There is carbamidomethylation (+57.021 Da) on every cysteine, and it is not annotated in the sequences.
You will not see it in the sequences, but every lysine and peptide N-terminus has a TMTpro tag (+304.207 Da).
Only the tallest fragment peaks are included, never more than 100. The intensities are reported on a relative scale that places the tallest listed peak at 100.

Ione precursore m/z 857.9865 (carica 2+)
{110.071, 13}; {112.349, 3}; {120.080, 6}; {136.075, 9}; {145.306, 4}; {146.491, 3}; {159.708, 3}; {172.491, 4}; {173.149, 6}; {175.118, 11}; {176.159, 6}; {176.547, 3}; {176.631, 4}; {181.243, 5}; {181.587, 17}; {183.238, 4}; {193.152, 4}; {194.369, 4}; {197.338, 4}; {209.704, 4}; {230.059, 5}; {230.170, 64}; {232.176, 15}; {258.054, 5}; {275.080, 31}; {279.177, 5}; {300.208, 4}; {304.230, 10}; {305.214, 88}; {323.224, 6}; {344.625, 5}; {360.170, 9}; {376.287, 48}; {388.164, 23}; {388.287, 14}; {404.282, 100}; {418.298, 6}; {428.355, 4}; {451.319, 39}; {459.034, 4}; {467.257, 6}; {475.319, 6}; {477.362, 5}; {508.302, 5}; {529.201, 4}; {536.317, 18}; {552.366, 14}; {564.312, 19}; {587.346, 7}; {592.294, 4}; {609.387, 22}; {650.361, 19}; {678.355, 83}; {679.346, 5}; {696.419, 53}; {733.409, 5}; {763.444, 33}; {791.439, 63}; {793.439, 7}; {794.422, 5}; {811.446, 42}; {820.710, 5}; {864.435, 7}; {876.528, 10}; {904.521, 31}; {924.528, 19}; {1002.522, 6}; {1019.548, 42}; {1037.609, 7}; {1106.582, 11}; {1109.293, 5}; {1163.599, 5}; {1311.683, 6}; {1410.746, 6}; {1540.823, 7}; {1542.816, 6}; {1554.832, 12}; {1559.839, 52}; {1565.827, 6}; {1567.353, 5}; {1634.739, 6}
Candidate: VCNLIDSGTK
Certainty: 99%
Mods: only the fixed ones
Formula: C61[13C]14H129N15[15N]4O23S
Precursor error: +0.2 ppm
Matched intensity: 66%
Cleavages seen: 9 of 9
Protein match: Methylmalonate-semialdehyde/malonate-semialdehyde dehydrogenase [acylating], mitochondrial (Aldh6a1, Q9EQ20)
Position in protein: 367-376
Taxon: Mus musculus
Stretches of unproven order: none
Interpreted peaks: 451.319 is y1; 552.366 is y2; 609.387 is y3; 696.419 is y4; 811.446 is y5; 924.528 is y6; 1037.609 is y7; 1311.683 is y9; 404.282 is b1; 564.312 is b2; 678.355 is b3; 791.439 is b4; 904.521 is b5; 1019.548 is b6; 1106.582 is b7; 1163.599 is b8; 793.439 is y5-H2O; 794.422 is y5-NH3; 1002.522 is b6-NH3; 376.287 is a1; 536.317 is a2; 650.361 is a3; 763.444 is a4; 876.528 is a5; 275.080 is internal-CN; 388.164 is internal-CNL; 305.214 is cleaved tag

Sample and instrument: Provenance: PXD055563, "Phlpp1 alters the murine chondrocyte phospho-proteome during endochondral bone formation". Sample: Mus musculus. The sample: material: chondrocytes; extract: total protein (unenriched); fraction: 10. The digestion used trypsin. Data acquired on Orbitrap Fusion Lumos.